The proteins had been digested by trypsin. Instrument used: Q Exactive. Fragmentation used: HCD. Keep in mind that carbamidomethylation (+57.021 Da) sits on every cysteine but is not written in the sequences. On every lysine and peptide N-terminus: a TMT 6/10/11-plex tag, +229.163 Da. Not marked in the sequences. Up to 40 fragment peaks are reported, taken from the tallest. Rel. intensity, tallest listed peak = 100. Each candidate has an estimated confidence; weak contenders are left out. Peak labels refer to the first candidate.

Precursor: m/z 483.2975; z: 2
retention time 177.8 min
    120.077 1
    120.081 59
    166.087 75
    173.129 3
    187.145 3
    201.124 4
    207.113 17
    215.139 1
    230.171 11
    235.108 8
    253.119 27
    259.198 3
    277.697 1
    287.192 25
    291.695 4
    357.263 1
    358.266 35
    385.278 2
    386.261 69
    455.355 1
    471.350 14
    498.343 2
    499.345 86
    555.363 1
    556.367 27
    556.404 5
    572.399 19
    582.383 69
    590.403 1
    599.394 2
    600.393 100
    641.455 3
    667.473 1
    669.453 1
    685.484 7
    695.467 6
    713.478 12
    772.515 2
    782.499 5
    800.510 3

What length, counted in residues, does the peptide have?
Residue count: 7.

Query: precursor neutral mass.
Evaluating 2 × (m/z − 1.00728) gives 964.580 Da.

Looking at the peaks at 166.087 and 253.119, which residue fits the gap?
The distance between the peaks is 87.032, which fits the residue mass of serine (S), 87.032.

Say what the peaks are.
166.09: y1, 253.12: y2, 287.19: b1, 386.26: b2, 499.35: b3, 600.39: b4, 713.48: b5, 800.51: b6, 235.11: y2-H2O, 582.38: b4-H2O, 695.47: b5-H2O, 782.50: b6-H2O, 259.20: a1, 358.27: a2, 471.35: a3, 572.40: a4, 685.48: a5, 772.52: a6, 173.13: int LS-CO, 187.15: int LT-CO, 201.12: int LS, 215.14: int LT, 120.08: immonium F, 230.17: whole tag

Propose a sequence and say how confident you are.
{"GVLTLSF": "near certain"}

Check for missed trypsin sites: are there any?
No, none.

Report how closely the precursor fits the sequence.
The calculated m/z comes out at 483.2971, for an error of +0.9 ppm.

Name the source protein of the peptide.
Phosphopentomutase (PGM2, Q96G03), residues 301 to 307.

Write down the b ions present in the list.
b1, b2, b3, b4, b5 and b6.